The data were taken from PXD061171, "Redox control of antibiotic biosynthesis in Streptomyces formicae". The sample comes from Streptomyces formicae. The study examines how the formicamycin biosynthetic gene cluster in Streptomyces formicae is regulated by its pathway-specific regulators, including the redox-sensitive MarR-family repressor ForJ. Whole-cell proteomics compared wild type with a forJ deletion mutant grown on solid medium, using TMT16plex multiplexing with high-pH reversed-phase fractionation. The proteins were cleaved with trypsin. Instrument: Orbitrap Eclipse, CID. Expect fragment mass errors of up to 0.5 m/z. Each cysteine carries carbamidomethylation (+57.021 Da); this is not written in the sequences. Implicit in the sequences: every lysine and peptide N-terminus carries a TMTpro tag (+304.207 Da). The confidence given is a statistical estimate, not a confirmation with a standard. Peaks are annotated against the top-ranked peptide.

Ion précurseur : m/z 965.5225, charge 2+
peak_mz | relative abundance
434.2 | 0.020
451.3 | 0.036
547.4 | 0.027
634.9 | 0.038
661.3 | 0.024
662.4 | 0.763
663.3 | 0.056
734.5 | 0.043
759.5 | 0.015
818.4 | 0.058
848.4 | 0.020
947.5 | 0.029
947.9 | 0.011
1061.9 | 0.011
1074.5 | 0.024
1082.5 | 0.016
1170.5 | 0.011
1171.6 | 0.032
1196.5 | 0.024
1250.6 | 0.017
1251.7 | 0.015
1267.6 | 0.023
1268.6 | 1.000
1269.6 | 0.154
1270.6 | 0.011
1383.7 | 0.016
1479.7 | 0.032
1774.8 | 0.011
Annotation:
451.3	y1 +K
734.5	y4 +PAD
848.4	y5 +N
1074.5	y7 +PE
1171.6	y8 +P
1268.6	y9 +P
634.9	y9++
1383.7	y10 +D
547.4	b2 +EL
662.4	b3 +D
1082.5	b7
1196.5	b8 +N
1479.7	b11 +PAD
1250.6	y9-H2O
663.3	b3 M+1
1251.7	y9-H2O M+1
1269.6	y9 M+1
Match: ELDPPPENPADK (0.95)
PTMs: only the fixed ones | Calculated monoisotopic mass: 1929.0341 Da | Precursor error: -1.9 ppm | Bonds covered: 7 of 11 | Organism: Streptomyces formicae | Observed mass: 1929.030 Da | Order taken from the database: E1-L2, P6-E7, P9-D11